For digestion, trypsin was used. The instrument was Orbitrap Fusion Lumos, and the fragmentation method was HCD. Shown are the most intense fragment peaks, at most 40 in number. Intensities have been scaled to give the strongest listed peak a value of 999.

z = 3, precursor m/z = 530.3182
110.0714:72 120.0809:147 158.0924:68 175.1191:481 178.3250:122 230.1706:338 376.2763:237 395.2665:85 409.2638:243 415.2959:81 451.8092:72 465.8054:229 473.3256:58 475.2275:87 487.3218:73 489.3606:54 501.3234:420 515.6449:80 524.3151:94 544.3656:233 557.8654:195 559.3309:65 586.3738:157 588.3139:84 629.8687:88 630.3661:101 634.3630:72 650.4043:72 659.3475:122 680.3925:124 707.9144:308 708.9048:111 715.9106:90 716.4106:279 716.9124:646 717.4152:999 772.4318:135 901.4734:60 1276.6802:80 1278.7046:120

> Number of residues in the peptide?
Residues: 10.

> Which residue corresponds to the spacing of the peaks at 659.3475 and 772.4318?
The gap amounts to 113.0843; the matching residue is leucine or isoleucine (L/I) at residue mass 113.0841.

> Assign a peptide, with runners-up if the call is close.
[+229.1629]-TK[+229.1629]ELALGQDR
P(correct): 99%
Could also be: none found

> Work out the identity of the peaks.
  158.0924 y1-NH3
  175.1191 y1
  230.1706 tag ion
  409.2638 b3++
  465.8054 b4++
  475.2275 y4
  501.3234 b5++
  524.3151 prec-H2O+++
  557.8654 b6++
  586.3738 b7++
  588.3139 y5
  629.8687 y9++
  630.3661 y9++ isotope
  650.4043 b8++
  659.3475 y6
  707.9144 b9++
  772.4318 y7
  901.4734 y8